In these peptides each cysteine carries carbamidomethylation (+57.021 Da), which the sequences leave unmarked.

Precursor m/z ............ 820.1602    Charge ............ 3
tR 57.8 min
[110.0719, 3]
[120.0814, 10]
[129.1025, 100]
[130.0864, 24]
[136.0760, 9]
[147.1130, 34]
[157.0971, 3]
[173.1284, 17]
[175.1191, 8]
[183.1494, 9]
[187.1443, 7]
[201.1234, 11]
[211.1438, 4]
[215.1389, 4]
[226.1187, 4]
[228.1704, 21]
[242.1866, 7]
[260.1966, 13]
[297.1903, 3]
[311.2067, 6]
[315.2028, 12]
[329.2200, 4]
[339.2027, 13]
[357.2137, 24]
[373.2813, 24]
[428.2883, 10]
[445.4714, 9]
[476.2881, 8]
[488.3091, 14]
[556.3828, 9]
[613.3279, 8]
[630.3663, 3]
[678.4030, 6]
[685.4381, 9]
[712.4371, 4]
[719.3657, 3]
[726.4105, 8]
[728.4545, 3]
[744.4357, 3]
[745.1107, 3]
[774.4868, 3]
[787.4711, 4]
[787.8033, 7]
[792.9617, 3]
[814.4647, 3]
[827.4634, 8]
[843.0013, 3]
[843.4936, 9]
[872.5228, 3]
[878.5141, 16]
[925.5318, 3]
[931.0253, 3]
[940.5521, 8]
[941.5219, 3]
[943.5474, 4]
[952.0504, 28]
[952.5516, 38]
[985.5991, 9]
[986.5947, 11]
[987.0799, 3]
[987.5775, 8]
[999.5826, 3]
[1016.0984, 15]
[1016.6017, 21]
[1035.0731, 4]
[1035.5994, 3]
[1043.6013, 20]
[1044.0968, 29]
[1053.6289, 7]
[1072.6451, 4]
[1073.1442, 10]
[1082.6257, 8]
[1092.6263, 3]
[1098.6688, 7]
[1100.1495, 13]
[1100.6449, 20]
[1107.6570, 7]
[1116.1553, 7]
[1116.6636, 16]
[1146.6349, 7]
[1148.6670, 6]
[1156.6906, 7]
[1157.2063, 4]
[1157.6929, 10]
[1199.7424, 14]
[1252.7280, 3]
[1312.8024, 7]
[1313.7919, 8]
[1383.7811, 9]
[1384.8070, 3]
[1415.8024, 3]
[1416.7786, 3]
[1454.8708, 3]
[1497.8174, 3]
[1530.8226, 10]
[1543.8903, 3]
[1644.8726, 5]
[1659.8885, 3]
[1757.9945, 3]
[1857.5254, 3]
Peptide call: VKSLKFATEAAITILRIDDLIK
How sure: 99%
Next best: -
Mods: none
Monoisotopic mass: 2457.4570 Da
Precursor error: +0.7 ppm
Share of listed intensity explained: 67%
Bond coverage: 14 of 21
Protein: T-complex protein 1 subunit alpha (TCP1, P17987)
Order not shown by the fragments: V1-K2, T8-A11, T13-I14, R16-D18
Peak identities:
- 147.1130: y(1) +K
- 260.1966: y(2) +I
- 373.2813: y(3) +L
- 187.1443: y(3)++
- 488.3091: y(4) +D
- 872.5228: y(7) +RID
- 985.5991: y(8) +L
- 1199.7424: y(10) +TI
- 1312.8024: y(11) +I
- 843.0013: y(15)++
- 878.5141: y(16)++ +A
- 952.0504: y(17)++ +F
- 1016.0984: y(18)++ +K
- 1072.6451: y(19)++ +L
- 1116.1553: y(20)++ +S
- 744.4357: y(20)+++
- 228.1704: b(2) +VK
- 315.2028: b(3) +S
- 428.2883: b(4) +L
- 556.3828: b(5) +K
- 774.4868: b(7) +FA
- 630.3663: b(12)++
- 1043.6013: b(19)++
- 1100.1495: b(20)++ +L
- 1156.6906: b(21)++ +I
- 129.1025: y(1)-H2O
- 130.0864: y(1)-NH3
- 242.1866: y(2)-H2O
- 943.5474: y(17)-NH3++
- 1107.6570: y(20)-NH3++
- 211.1438: b(2)-NH3
- 297.1903: b(3)-H2O
- 685.4381: b(6)-H2O
- 1035.0731: b(19)-NH3++
- 311.2067: internal KSL-H2O
- 329.2200: internal KSL
- 357.2137: internal AAIT
- 476.2881: internal SLKF
- 120.0814: F immonium
- 952.5516: y(17)++ isotope
- 986.5947: y(8) isotope
- 1016.6017: y(18)++ isotope
- 1044.0968: b(19)++ isotope
- 1100.6449: b(20)++ isotope
- 1116.6636: y(20)++ isotope

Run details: Derived from Homo sapiens. Peptides were generated by digestion with trypsin. Note that fragmentation was by HCD.